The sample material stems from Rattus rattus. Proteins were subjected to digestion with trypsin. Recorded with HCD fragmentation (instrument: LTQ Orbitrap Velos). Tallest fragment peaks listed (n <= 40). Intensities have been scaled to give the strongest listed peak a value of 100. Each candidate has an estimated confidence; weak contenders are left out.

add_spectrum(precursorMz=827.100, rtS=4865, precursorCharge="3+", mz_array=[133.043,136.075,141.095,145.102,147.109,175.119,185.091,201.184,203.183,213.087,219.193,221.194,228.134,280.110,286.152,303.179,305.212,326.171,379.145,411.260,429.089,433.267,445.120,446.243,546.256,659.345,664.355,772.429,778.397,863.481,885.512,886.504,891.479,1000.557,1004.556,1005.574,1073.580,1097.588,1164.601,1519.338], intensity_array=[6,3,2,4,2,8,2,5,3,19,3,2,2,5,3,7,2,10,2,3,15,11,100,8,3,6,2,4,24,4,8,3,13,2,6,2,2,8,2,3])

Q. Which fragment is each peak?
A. {"175.119": "y1 +R", "303.179": "y2 +Q", "546.256": "y4 +NE", "659.345": "y5 +I", "772.429": "y6 +I", "885.512": "y7 +L", "1097.588": "y9 +PD", "433.267": "b1 +[+304.2054]-Q", "664.355": "b4 +SSG", "778.397": "b5 +N", "891.479": "b6 +L", "1004.556": "b7 +L", "1164.601": "b8 +C[+57.0215]", "286.152": "y2-NH3", "863.481": "a6", "326.171": "internal PDL", "379.145": "internal C[+57.0215]FA", "133.043": "imm. C(cam)", "305.212": "whole tag", "886.504": "y7 isotope", "1005.574": "b7 isotope"}

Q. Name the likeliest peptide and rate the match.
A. [+304.2054]-QSSGNLLC[+57.0215]FAPDLIINEQR
Estimated probability: 0.99